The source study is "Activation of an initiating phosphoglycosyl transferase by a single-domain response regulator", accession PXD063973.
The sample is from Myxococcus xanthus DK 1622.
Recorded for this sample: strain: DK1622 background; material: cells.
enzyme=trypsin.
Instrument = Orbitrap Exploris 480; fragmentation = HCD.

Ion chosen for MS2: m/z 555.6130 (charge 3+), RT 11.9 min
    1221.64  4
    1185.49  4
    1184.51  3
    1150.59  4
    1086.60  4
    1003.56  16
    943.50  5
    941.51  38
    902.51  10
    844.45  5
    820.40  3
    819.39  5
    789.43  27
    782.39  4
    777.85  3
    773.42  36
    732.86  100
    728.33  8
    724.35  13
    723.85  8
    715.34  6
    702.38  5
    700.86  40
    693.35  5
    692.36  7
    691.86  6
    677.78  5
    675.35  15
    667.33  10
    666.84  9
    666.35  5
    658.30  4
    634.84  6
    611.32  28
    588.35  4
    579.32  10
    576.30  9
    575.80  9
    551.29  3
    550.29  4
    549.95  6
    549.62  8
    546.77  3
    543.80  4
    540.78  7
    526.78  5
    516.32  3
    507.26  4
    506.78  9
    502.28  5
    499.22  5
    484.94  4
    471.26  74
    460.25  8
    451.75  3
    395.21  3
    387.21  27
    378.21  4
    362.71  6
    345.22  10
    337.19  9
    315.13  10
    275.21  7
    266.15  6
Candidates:
1) TVDQAM[+15.9949]TISNKDVAR (secure, 99%)
Modified residues: oxidation on M6 | Theoretical neutral mass: 1663.8199 Da | Precursor error: -1.7 ppm | Cleavages seen: 12 of 14 | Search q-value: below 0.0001 | Source protein: Iron-sulfur cluster assembly scaffold protein IscU (iscU, Q1D2G5) | Protein's organism: Myxococcus xanthus | Precursor neutral mass: 1663.817 Da | Residues the ladder does not order: V13-R15
Assigned peaks: 315.13 [internal DQA], 345.22 [y3], 395.21 [y7++], 451.75 [y8++], 460.25 [y4], 502.28 [y9++], 549.62 [prec-H2O+++], 549.95 [prec-NH3+++], 575.80 [y10++], 576.30 [y10++ M+1], 579.32 [y11-CH4SO++], 588.35 [y5], 611.32 [y11++], 666.35 [y12-H2O++], 666.84 [y12-NH3++], 675.35 [y12++], 700.86 [y13-CH4SO++], 702.38 [y6], 723.85 [y13-H2O++], 724.35 [y13-NH3++], 732.86 [y13++], 782.39 [y14++], 789.43 [y7], 902.51 [y8], 1003.56 [y9], 1150.59 [y10], 1221.64 [y11]